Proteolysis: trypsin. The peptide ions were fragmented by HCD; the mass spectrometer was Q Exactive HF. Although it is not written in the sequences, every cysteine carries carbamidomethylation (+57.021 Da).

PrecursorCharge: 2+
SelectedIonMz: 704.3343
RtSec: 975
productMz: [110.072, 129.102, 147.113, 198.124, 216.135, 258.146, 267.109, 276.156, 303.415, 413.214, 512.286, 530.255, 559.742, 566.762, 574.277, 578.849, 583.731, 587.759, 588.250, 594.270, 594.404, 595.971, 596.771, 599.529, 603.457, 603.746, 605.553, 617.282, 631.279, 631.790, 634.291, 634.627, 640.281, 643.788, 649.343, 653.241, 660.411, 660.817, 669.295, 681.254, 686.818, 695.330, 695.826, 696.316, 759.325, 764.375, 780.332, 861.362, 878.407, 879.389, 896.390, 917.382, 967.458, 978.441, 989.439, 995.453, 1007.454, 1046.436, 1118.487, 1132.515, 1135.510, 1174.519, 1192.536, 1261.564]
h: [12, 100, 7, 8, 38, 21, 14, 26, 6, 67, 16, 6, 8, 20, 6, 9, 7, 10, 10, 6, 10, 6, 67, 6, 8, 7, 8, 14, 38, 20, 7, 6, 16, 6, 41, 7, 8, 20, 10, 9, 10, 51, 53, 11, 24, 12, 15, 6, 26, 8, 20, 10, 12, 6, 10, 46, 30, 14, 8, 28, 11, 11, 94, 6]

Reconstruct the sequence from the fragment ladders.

The precursor at m/z 704.3343 with charge 2+ has a neutral mass of 1406.654 Da.

Here is the y series, read from the C-terminus and starting from water plus a proton (19.018):
y1 147.113: +128.095 = K
y2 276.156: +129.043 = E
y3 413.214: +137.058 = H
y4 512.286: +99.072 = V
y5 649.343: +137.057 = H
y6 764.375: +115.032 = D
y7 878.407: +114.032 = N
y8 1007.454: +129.047 = E
y9 1135.510: +128.056 = Q
y10 1192.536: +57.026 = G
Going from the last y ion to the whole peptide (MH+): 215.13 = possibly K + S (order not shown)

The b ladder begins at 1.007 (a proton) and is read from the N-terminus:
b2 216.135: +215.128 = possibly K + S (order not shown)
b? 530.255: +314.120 = possibly Q + W (order not shown)
b? 759.325: +229.070 = possibly D + N (order not shown)
b? 896.390: +137.065 = H
b? 995.453: +99.063 = V
b? 1132.515: +137.062 = H
b? 1261.564: +129.049 = E
Mass difference, last b ion to MH+ minus H2O: 128.09 = K

The steps fix <gap 215.128>GQENDHVHEK, where a mass stands for residues that they leave open.

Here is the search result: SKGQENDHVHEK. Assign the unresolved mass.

SK weighs 215.127, for the gap of 215.128.
Total: 1406.654 Da calculated, 1406.654 Da from the precursor.

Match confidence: 99%
Ions assigned:
mz,ion
147.113,y1
276.156,y2
413.214,y3
512.286,y4
649.343,y5
764.375,y6
878.407,y7
1007.454,y8
1135.510,y9
1192.536,y10
596.771,y10²⁺
660.817,y11²⁺
216.135,b2
530.255,b5
759.325,b7
896.390,b8
995.453,b9
1132.515,b10
566.762,b10²⁺
1261.564,b11
631.279,b11²⁺
129.102,y1-H2O
258.146,y2-H2O
989.439,y8-H2O
1118.487,y9-NH3
559.742,y9-NH3²⁺
1174.519,y10-H2O
587.759,y10-H2O²⁺
588.250,y10-NH3²⁺
198.124,b2-H2O
967.458,a9
695.330,precursor-H2O²⁺
695.826,precursor-NH3²⁺
267.109,HE internal
110.072,imm. H